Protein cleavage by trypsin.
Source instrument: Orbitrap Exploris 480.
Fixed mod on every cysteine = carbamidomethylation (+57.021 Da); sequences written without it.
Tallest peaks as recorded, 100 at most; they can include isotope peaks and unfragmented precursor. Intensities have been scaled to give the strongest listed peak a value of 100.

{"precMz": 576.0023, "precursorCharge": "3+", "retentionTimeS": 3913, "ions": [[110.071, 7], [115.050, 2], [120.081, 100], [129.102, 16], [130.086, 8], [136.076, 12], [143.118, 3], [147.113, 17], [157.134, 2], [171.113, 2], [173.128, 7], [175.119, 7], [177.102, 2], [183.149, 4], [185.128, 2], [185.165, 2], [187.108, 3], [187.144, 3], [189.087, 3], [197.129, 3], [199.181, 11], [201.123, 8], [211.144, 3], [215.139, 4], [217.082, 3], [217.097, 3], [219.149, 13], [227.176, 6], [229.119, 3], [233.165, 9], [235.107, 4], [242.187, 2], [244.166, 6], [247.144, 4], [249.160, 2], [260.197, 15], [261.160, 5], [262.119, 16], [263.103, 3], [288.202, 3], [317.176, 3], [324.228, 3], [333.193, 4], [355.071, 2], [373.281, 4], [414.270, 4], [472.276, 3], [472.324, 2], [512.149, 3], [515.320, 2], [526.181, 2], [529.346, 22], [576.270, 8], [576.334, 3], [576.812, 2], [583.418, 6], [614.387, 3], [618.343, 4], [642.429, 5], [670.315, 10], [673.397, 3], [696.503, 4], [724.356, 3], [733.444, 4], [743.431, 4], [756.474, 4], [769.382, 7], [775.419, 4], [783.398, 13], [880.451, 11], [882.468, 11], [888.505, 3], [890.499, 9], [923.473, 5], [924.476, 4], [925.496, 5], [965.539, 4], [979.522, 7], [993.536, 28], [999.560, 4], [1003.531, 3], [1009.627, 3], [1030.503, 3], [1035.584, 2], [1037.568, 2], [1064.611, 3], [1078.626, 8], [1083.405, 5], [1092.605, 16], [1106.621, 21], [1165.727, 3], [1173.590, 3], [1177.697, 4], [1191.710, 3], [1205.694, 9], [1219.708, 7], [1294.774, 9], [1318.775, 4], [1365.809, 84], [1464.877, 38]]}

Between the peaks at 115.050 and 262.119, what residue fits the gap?
A difference of 147.069 is observed; it matches phenylalanine (F), residue mass 147.068.

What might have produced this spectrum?
GGFVAERPTDIPLILK
P(correct): 99%

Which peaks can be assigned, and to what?
120.08 immonium F, 1365.81 y12, 1464.88 y13, 147.11 y1, 129.10 y1-H2O, 262.12 b3, 260.20 y2, 219.15 internal-FV-CO, 199.18 internal-LI-CO, 1294.77 y11, 201.12 internal-DI-CO, 130.09 y1-NH3, 583.42 y5, 227.18 internal-LI, 696.50 y6, 183.15 internal-IP-CO, 247.14 internal-FV, 373.28 y3, 324.23 internal-IPL, 187.14 y3 2+, 211.14 internal-IP, 143.12 internal-VA-CO, 1009.63 y9, 1030.50 b10, 229.12 internal-DI, 217.08 internal-TD, 1165.73 y10, 189.09 internal-TD-CO, 242.19 y2-H2O, 171.11 internal-VA, 115.05 b2

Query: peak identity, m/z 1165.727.
The ion y10 accounts for m/z 1165.727: the last 10 residues (RPTDIPLILK), charge 1+.

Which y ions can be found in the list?
y1, y2, y3, y5, y6, y9, y10, y11, y12 and y13.

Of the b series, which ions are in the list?
b2, b3 and b10.

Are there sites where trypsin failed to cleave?
Zero missed sites.